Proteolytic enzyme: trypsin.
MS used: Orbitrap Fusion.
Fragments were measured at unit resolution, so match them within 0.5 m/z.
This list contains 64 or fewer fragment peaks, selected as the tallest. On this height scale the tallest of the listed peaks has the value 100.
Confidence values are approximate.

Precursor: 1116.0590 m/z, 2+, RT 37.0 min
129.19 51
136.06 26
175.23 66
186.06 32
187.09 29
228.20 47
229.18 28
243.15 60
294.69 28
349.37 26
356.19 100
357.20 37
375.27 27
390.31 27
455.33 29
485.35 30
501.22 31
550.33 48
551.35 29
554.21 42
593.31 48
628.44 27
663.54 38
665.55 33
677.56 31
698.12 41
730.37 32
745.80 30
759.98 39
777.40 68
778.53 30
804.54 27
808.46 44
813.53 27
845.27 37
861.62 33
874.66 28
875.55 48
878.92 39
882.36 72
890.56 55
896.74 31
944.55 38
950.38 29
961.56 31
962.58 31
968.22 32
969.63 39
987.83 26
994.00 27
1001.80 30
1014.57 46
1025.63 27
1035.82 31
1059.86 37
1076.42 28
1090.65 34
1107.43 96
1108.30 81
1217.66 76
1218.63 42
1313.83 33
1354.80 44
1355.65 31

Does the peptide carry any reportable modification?
Yes. On the peptide: carbamidomethylation on C15.

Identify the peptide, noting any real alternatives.
  INQIFNFHQQALNLC(+57.02)SQR, almost certain, 99%

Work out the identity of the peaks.
356.19 = b3 | 1107.43 = prec-H2O(2+) | 1217.66 = y10 | 777.40 = y6 | 175.23 = y1 | 890.56 = y7 | 550.33 = y4 | 228.20 = b2 | 1014.57 = b8 | 808.46 = y13(2+) | 1354.80 = y11 | 1218.63 = y10 isotope | 663.54 = y5 | 1059.86 = y17(2+) | 730.37 = b6 | 1355.65 = y11 isotope | 961.56 = y8 | 778.53 = y6 isotope | 390.31 = y3

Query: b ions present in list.
b2, b3, b6 and b8.

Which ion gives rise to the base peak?
The signal at m/z 356.19 is annotated b3: the first 3 residues (INQ), charge 1+.